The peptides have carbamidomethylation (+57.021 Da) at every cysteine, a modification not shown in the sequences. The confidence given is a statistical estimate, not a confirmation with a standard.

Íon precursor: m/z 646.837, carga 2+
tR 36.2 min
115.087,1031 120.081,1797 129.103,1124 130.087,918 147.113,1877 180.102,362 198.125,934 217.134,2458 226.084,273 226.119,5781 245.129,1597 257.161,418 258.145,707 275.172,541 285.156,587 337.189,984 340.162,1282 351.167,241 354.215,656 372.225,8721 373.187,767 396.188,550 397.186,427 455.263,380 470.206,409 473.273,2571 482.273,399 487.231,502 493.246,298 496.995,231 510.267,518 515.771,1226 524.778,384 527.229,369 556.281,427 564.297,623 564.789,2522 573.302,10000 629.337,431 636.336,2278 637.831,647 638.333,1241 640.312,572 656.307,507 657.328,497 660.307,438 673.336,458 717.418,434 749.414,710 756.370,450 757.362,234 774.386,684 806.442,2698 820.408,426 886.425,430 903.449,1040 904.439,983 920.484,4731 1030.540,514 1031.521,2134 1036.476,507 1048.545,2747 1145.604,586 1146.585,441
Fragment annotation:
| m/z | ion |
|---|---|
| 147.113 | y1 |
| 275.172 | y2 |
| 372.225 | y3 |
| 473.273 | y4 |
| 636.336 | y5 |
| 749.414 | y6 |
| 806.442 | y7 |
| 920.484 | y8 |
| 1048.545 | y9 |
| 524.778 | y9++ |
| 1145.604 | y10 |
| 573.302 | y10++ |
| 245.129 | b2 |
| 373.187 | b3 |
| 487.231 | b4 |
| 820.408 | b7 |
| 129.103 | y1-H2O |
| 130.087 | y1-NH3 |
| 257.161 | y2-H2O |
| 258.145 | y2-NH3 |
| 354.215 | y3-H2O |
| 455.263 | y4-H2O |
| 1030.540 | y9-H2O |
| 1031.521 | y9-NH3 |
| 515.771 | y9-H2O++ |
| 564.297 | y10-H2O++ |
| 564.789 | y10-NH3++ |
| 470.206 | b4-NH3 |
| 527.229 | b5-NH3 |
| 640.312 | b6-NH3 |
| 217.134 | a2 |
| 637.831 | prec-H2O++ |
| 198.125 | PQ-CO internal |
| 226.119 | PQ internal |
| 285.156 | NGL internal |
| 340.162 | PQN internal |
| 397.186 | PQNG internal |
| 510.267 | PQNGL internal |
| 673.336 | PQNGLY internal |
| 120.081 | imm. F |
Candidate sequences:
1. FPQNGLYTPQK	0.99
Modified residues: none
Calculated monoisotopic mass: 1291.6561 Da
Protein match: Phospholipid-transporting ATPase IF (ATP11B, Q9Y2G3)
Protein positions: 28-38
Protein's organism: Homo sapiens
Precursor neutral mass: 1291.659 Da

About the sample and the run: Sample species: Homo sapiens. Digestion: trypsin. Fragmentation used: HCD.